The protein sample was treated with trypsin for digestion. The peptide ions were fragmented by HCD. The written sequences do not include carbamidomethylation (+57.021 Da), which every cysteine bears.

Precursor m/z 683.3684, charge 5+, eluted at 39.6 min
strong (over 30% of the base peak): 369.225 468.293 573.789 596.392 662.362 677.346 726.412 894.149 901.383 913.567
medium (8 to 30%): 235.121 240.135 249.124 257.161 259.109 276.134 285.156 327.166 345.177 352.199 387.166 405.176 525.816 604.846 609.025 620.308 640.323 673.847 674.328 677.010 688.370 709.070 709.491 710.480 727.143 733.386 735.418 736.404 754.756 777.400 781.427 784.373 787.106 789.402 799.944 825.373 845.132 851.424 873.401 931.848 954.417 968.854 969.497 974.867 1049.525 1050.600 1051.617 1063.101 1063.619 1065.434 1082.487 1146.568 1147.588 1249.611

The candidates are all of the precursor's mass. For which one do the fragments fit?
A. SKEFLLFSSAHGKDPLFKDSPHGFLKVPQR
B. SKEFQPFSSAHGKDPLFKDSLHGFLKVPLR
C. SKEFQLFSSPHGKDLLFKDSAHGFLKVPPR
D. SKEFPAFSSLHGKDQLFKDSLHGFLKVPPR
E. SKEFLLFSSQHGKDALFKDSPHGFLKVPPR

SKEFQLFSSPHGKDLLFKDSAHGFLKVPPR, option C. Totals of matched b and y ions: 1 for A, 3 for B, 22 for C, 9 for D and 7 for E.

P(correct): 99%
Assignments:
- 235.121: int(PH)
- 276.134: int(FQ)
- 327.166: b3-H2O
- 345.177: b3
- 352.199: y3-NH3
- 369.225: y3
- 387.166: int(EFQ-H2O)
- 405.176: int(EFQ)
- 468.293: y4
- 525.816: y9++
- 596.392: y5
- 604.846: y11++
- 609.025: y16+++
- 620.308: b5
- 662.362: y12++
- 709.070: y19+++
- 726.412: y13++
- 733.386: b6
- 754.756: y20+++
- 787.106: y21+++
- 799.944: y14++
- 845.132: y23+++
- 851.424: b15++
- 894.149: y24+++
- 913.567: y8
- 931.848: y25+++
- 1063.101: y19++
- 1146.568: b20++